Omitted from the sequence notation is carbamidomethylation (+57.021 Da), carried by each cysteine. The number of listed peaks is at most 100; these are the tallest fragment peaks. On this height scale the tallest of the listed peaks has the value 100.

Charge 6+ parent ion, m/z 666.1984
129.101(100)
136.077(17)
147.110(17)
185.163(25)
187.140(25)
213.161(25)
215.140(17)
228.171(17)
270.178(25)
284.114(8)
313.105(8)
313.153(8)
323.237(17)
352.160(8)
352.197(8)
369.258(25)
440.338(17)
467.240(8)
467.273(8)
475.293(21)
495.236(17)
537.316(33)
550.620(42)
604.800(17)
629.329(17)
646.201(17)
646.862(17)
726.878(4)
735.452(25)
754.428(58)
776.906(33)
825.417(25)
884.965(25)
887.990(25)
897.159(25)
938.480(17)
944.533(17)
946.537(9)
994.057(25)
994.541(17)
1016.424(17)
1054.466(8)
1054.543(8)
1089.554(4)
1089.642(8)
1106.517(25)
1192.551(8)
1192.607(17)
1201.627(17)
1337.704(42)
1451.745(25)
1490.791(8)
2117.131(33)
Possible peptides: {"VKLVLAACTWQRPHLIVLDEPTNYLDRDSLGALSK": "60%"}
Precursor neutral mass: 3991.147 Da
Peak annotations:
147.110  y1+
475.293  y5+
946.537  y9+
1337.704  y12+
1451.745  y13+
776.906  y14++
825.417  y15++
550.620  y15+++
228.171  b2+
129.101  y1-H2O+
313.153  internal-PTN
136.077  Y immonium

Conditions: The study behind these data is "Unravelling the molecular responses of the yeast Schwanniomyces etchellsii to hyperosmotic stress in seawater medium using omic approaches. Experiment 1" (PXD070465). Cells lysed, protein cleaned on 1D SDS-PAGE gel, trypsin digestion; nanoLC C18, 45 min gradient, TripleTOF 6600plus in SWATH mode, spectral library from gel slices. Experimental condition: organism: Schwanniomyces etchellsii; strain: CECT 11406; material: yeast cells. Digestion enzyme: trypsin. The experiment used TripleTOF 6600+ as its mass spectrometer.